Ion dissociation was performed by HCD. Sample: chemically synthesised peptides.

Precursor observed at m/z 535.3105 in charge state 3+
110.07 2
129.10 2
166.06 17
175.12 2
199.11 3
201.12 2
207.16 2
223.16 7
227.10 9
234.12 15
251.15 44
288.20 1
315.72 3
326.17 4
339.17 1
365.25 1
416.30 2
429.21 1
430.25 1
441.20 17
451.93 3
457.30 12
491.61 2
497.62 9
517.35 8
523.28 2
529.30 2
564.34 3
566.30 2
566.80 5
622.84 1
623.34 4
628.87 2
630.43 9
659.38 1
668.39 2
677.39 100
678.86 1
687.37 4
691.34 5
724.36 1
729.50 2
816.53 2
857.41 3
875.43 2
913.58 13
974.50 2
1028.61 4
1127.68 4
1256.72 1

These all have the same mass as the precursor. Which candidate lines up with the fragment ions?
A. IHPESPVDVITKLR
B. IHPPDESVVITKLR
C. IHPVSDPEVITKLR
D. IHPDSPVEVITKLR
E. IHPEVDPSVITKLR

Choice E, IHPEVDPSVITKLR. The b and y ions that match come to 16 for A, 14 for B, 14 for C, 14 for D and 21 for E.

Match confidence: secure, 99%
Ion assignments:
ion	m/z
y1	175.12
y2	288.20
y3	416.30
y4	517.35
y5	630.43
y5++	315.72
y6	729.50
y6++	365.25
y7	816.53
y8	913.58
y8++	457.30
y9	1028.61
y10	1127.68
y10++	564.34
y11	1256.72
y11++	628.87
y12++	677.39
y12+++	451.93
y13+++	497.62
b2	251.15
b6	691.34
b8	875.43
b9	974.50
y12-H2O++	668.39
b8-H2O	857.41
b8-H2O++	429.21
a2	223.16
int PE-CO	199.11
int PE	227.10
int PEV	326.17
int PEVD	441.20
imm H	110.07